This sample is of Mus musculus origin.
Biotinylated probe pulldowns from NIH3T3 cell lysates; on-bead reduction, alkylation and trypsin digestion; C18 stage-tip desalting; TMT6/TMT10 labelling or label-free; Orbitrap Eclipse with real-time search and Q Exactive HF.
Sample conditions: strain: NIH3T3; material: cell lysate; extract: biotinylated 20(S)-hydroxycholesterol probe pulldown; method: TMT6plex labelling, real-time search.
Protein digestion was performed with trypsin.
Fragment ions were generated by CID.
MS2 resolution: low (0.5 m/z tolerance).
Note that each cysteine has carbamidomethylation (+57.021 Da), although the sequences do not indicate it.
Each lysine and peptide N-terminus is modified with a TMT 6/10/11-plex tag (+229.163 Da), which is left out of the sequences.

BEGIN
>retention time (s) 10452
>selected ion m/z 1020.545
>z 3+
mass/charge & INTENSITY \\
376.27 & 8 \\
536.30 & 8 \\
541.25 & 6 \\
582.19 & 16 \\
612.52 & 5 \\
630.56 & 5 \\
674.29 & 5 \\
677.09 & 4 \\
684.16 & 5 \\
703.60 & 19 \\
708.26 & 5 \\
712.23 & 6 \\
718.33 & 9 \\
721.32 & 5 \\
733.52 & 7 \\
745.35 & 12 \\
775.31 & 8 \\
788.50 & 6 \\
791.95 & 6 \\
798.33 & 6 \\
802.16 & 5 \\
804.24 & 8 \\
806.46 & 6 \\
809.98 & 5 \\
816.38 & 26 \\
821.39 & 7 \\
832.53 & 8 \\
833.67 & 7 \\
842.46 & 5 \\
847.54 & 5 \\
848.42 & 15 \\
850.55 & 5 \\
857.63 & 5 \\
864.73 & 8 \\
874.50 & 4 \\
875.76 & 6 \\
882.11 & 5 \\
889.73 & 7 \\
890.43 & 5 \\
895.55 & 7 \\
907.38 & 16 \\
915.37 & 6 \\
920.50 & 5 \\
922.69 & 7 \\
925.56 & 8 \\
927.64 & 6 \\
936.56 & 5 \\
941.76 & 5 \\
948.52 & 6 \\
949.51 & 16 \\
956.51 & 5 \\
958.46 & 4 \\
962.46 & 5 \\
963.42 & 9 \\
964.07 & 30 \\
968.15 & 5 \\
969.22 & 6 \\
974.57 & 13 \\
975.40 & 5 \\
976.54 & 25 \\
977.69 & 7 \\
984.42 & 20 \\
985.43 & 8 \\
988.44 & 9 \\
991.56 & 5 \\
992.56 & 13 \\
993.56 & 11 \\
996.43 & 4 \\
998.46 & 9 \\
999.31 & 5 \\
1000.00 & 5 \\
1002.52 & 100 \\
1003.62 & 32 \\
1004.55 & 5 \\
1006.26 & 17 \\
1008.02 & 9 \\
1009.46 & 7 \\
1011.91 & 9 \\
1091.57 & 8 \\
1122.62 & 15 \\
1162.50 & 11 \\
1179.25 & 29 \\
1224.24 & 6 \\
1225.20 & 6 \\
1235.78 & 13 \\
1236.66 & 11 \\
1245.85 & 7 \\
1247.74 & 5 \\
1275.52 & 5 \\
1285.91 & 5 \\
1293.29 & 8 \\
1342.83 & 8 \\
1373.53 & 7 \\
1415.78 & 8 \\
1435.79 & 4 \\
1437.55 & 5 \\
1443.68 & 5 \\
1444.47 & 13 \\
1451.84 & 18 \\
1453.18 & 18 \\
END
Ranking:
1. SASLDNGGCALTTFSILEEMKK 90%
Bond coverage: 12 of 21; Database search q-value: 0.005; Source protein: Sterol O-acyltransferase 1 (Soat1, Q61263); Location: 74-95; Taxon: Mus musculus; Measured neutral mass: 3058.613 Da; Order not shown by the fragments: S1-S3, L4-D5, N6-G7, G8-C9, T12-F14, S15-I16, E19-M20
Peak labels:
* 376.27 = y(1)
* 718.33 = y(8)^2
* 733.52 = y(2)
* 874.50 = b(7)
* 949.51 = y(12)^2
* 993.56 = y(4)
* 1091.57 = b(9)
* 1122.62 = y(5)
* 1162.50 = b(10)
* 1179.25 = y(17)^2
* 1235.78 = y(6)
* 1275.52 = b(11)
* 1293.29 = y(19)^2
* 1342.83 = b(21)^2
* 1435.79 = y(8)